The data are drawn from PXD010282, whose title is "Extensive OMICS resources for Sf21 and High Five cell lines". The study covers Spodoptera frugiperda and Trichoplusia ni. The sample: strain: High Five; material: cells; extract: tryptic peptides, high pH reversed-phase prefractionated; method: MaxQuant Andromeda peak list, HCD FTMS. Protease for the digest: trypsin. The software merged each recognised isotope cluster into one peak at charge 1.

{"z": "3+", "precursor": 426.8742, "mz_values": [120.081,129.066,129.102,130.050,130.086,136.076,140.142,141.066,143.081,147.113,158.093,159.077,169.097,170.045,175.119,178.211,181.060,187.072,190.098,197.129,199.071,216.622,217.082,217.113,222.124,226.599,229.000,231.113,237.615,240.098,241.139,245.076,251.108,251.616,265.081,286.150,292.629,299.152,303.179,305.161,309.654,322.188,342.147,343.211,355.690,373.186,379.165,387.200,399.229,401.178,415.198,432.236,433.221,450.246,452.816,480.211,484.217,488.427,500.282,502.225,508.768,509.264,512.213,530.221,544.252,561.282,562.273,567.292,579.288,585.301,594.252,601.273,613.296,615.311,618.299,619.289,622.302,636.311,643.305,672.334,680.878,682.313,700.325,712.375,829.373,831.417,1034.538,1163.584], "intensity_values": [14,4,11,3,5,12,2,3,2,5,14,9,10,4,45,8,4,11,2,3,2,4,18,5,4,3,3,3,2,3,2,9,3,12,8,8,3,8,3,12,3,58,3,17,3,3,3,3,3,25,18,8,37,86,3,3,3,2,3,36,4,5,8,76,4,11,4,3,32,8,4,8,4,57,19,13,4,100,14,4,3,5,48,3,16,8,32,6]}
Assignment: DERELGEQFR
Est. probability: 0.99
Modifications: none
Bonds covered: 9 of 9
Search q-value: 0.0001
Neutral mass: 1277.601 Da
Order taken from the database: none
Ions assigned: imm(F) at 120.081 | y1-NH3 at 158.093 | int(GE-CO) at 159.077 | y1 at 175.119 | int(GE) at 187.072 | a2 at 217.082 | y3-NH3^2 at 217.113 | b2 at 245.076 | int(ER) at 286.150 | y2-NH3 at 305.161 | y5-H2O^2 at 309.654 | y2 at 322.188 | a3 at 373.186 | b3 at 401.178 | y3-H2O at 432.236 | y3-NH3 at 433.221 | y3 at 450.246 | a4 at 502.225 | y8-H2O^2 at 508.768 | y8-NH3^2 at 509.264 | b4-H2O at 512.213 | b4 at 530.221 | y4-H2O at 561.282 | y4 at 579.288 | a5 at 615.311 | y5-H2O at 618.299 | y5-NH3 at 619.289 | y5 at 636.311 | b5 at 643.305 | a6 at 672.334 | b6-H2O at 682.313 | b6 at 700.325 | b7 at 829.373 | y8 at 1034.538 | y9 at 1163.584